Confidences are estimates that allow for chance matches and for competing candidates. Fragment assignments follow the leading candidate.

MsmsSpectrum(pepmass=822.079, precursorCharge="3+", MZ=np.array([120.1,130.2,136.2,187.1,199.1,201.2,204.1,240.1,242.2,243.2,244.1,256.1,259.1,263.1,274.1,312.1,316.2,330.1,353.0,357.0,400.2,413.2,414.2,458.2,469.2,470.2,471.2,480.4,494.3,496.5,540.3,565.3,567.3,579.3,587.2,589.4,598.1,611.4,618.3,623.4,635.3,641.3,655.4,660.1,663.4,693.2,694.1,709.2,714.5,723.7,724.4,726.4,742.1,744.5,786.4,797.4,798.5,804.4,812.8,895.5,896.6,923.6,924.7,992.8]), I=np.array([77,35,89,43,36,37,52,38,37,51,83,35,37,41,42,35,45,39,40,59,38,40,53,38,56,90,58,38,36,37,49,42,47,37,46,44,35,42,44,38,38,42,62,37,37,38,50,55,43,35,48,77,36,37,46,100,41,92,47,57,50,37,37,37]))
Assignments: 470.2 -> b4; 244.1 -> b2; 357.0 -> b3; 414.2 -> y4; 540.3 -> y6-H3PO4; 812.8 -> y16^2+
Best match: ENLILQETSVIESLAADGS[+79.9663]PGLK
Estimated probability: 98%
Molecular formula: C103H175N26O41P
Calculated mass: 2463.2146 Da
Matched intensity: 13%
Protein match: Nonsense-mediated mRNA decay factor SMG7 (SMG7, Q92540)
Protein's organism: Homo sapiens
Neutral mass: 2463.215 Da

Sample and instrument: Species: Homo sapiens. Conditions of this sample: material: fresh frozen brain tissue; clinical group: normal brain. For these measurements the instrument was Orbitrap Fusion Lumos. MS2 resolution: low (0.5 m/z tolerance).